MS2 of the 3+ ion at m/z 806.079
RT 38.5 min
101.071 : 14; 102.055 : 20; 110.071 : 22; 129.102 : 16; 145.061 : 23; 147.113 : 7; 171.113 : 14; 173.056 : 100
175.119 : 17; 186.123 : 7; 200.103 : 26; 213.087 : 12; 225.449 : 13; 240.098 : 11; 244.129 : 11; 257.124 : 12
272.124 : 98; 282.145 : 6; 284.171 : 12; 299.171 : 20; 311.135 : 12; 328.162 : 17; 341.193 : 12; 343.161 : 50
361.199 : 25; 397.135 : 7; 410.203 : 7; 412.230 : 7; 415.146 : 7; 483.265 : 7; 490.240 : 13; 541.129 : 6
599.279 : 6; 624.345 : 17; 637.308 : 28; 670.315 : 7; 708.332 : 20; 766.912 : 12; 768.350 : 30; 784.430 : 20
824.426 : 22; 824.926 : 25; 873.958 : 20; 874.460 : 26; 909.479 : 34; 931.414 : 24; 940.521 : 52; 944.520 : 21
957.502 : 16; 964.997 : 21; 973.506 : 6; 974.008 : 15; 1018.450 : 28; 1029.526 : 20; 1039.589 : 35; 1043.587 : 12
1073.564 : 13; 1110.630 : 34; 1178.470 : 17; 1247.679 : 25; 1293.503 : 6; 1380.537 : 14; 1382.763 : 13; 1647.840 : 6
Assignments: 101.07 = imm. Q; 102.06 = imm. E; 110.07 = imm. H; 129.10 = y1-H2O; 145.06 = a1; 147.11 = y1; 171.11 = internal VA; 173.06 = b1; 200.10 = internal AQ; 244.13 = a2; 257.12 = internal QQ; 272.12 = b2; 284.17 = y2; 299.17 = internal VAQ; 328.16 = internal AQQ; 341.19 = y3; 343.16 = b3; 412.23 = y4; 483.27 = y5; 599.28 = b5; 624.35 = y13 2+; 670.32 = b6; 766.91 = y16 2+; 784.43 = y8; 824.43 = y17 2+; 824.93 = y17 2+ M+1; 873.96 = y18 2+; 874.46 = y18 2+ M+1; 909.48 = y19 2+; 940.52 = y10; 965.00 = y20-NH3 2+; 973.51 = y20 2+; 1039.59 = y11; 1110.63 = y12; 1247.68 = y13; 1647.84 = y17
Top hit: (carb)-EVAQQAVDADVHAVGVSTLAAGHK
Confidence: 90%
Modified residues: carbamylation on the N-terminus
Chemical formula: C102H166N32O36
Backbone bonds with an ion: 18 of 23
From protein: Methylmalonyl-CoA mutase, mitochondrial (Mmut, P16332)
Location: 654-677
Observed mass: 2415.215 Da

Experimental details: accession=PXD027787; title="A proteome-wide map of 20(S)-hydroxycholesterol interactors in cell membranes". The analysed material came from Mus musculus. Protein cleavage by trypsin. Fragmentation technique: HCD.